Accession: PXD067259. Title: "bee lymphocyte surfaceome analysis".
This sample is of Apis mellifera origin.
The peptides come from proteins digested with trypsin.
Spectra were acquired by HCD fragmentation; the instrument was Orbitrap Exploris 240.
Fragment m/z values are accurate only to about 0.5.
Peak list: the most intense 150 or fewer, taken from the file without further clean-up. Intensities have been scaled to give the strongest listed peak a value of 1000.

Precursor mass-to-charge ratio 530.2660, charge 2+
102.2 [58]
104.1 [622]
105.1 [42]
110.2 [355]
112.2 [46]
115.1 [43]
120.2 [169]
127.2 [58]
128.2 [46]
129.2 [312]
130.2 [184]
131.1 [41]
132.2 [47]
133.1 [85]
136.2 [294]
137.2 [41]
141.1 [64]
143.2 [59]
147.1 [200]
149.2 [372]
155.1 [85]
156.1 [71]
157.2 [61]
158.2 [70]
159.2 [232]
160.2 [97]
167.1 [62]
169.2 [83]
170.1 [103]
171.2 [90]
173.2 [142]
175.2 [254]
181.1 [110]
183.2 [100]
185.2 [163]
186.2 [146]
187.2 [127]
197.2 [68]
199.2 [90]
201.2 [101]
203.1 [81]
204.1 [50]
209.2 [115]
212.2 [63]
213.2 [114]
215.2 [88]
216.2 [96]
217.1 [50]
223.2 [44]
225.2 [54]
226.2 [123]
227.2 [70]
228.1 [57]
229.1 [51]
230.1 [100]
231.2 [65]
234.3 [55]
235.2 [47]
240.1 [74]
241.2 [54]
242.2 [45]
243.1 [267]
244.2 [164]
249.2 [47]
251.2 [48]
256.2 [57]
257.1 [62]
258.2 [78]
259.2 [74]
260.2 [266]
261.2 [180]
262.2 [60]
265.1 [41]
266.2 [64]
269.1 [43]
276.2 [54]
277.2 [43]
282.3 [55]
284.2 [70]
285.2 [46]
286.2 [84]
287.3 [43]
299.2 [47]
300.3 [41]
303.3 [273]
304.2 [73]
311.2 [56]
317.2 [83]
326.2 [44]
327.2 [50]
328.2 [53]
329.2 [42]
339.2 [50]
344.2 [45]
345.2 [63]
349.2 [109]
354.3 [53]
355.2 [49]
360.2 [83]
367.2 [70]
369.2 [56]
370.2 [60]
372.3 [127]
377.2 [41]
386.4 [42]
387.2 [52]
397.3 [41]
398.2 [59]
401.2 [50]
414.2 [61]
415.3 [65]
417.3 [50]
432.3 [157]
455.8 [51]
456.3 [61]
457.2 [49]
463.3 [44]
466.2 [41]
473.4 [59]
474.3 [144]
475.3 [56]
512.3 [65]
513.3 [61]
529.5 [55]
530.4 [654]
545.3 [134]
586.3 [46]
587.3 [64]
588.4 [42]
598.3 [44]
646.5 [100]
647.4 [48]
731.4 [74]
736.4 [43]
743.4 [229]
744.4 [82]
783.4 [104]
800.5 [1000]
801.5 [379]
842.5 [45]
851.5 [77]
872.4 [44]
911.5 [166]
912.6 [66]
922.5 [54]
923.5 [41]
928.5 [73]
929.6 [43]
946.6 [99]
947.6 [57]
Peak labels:
- y1 +R, 175.2
- y2 +Q, 303.3
- y3 +E, 432.3
- y4 +L, 545.3
- y5 +T, 646.5
- y6 +P, 743.4
- y6++, 372.3
- y7 +G, 800.5
- y8 +Q, 928.5
- b2 +MQ, 260.2
- b3 +G, 317.2
- b4 +P, 414.2
- y1-NH3, 158.2
- y2-NH3, 286.2
- y3-NH3, 415.3
- y7-NH3, 783.4
- y8-NH3, 911.5
- b2-NH3, 243.1
- b3-H2O, 299.2
- b4-NH3, 397.3
- y5 isotope, 647.4
- y6 isotope, 744.4
- y7 isotope, 801.5
- y8-NH3 isotope, 912.6
- y8 isotope, 929.6
First choice: MQGPTLEQR 0.99
Mass error: -0.4 ppm
Bond coverage: 8 of 8
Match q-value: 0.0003
Source protein: Eukaryotic translation initiation factor 3 subunit L (552056, A0A7M7R857)
Taxon: Apis mellifera
Neutral mass: 1058.517 Da